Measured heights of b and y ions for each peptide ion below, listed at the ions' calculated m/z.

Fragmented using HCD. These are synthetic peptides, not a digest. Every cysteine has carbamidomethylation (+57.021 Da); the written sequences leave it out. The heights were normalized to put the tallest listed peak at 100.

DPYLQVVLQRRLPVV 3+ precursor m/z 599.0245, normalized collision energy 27
118.086; 3 y1
213.087; 15 b2
376.150; 23 b3
489.234; 7 b4
490.822; 4 y8(2+)
540.356; 9 y9(2+)
589.890; 23 y10(2+)
617.293; 3 b5
653.919; 100 y11(2+)
710.462; 81 y12(2+)
791.993; 72 y13(2+)
839.494; 2 b14(2+)
840.520; 3 y14(2+)

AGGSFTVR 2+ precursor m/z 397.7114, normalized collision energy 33
129.066; 33 b2
175.119; 100 y1
186.087; 6 b3
274.187; 10 y2
333.682; 5 y6(2+)
375.235; 37 y3
522.303; 36 y4
609.336; 17 y5
666.357; 41 y6
723.378; 81 y7

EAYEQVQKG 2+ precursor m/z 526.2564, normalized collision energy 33
201.087; 36 b2
204.134; 100 y2
280.164; 1 y5(2+)
332.193; 37 y3
364.150; 8 b3
426.217; 5 y7(2+)
431.261; 39 y4
493.193; 5 b4
559.320; 40 y5
621.251; 3 b5
688.362; 44 y6
720.320; 2 b6
851.426; 25 y7
922.463; 5 y8

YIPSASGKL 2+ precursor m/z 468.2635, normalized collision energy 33
132.102; 6 y1
260.197; 6 y2
277.155; 11 b2
317.218; 7 y3
330.190; 60 y7(2+)
404.250; 13 y4
475.287; 17 y5
562.320; 33 y6
659.372; 100 y7